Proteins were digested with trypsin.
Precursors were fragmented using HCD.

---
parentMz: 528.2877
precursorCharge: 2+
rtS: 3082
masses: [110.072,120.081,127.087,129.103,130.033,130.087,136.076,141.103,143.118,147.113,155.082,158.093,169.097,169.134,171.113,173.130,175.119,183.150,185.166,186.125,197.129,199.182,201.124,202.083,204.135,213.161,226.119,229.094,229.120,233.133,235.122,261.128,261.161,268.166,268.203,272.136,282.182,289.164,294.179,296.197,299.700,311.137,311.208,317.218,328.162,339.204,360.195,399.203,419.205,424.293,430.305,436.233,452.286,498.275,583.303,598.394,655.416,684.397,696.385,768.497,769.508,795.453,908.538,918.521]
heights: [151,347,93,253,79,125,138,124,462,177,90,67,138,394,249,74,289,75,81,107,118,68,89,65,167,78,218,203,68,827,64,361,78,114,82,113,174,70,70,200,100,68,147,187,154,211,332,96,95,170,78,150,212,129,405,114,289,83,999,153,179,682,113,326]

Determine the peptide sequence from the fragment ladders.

The precursor ion at m/z 528.2877 carries charge 2+, so its neutral mass is 1054.561 Da.

Starting from water plus a proton (19.018), the y series reads from the C-terminus:
y1 175.119: +156.101 = R
y2 289.164: +114.045 = N
y3 436.233: +147.069 = F
y4 583.303: +147.070 = F
y5 696.385: +113.082 = L/I
y6 795.453: +99.068 = V
y7 908.538: +113.085 = L/I
Gap between the last y ion and the whole peptide (MH+): 147.03 = M(+15.99)

Series: b; read from: N-terminus; start: a proton (1.007):
b2 261.128: +260.121 = a mass that would fit L/I + M(+15.99), or P + Y
b3 360.195: +99.067 = V

The peptide matched here is M[Oxidation]LVLFFNR; its mass is calculated as 1054.563 Da. The steps do not tell L from I, so the letters chosen there are not shown by the ladders.

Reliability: confident, 99%
Ions assigned:
- y1, 175.119
- y2, 289.164
- y3, 436.233
- y4, 583.303
- y5, 696.385
- y6, 795.453
- y7, 908.538
- b2, 261.128
- b3, 360.195
- y1-17, 158.093
- y2-17, 272.136
- y3-17, 419.205
- b2-64, 197.129
- b3-64, 296.197
- a2, 233.133
- imm. F, 120.081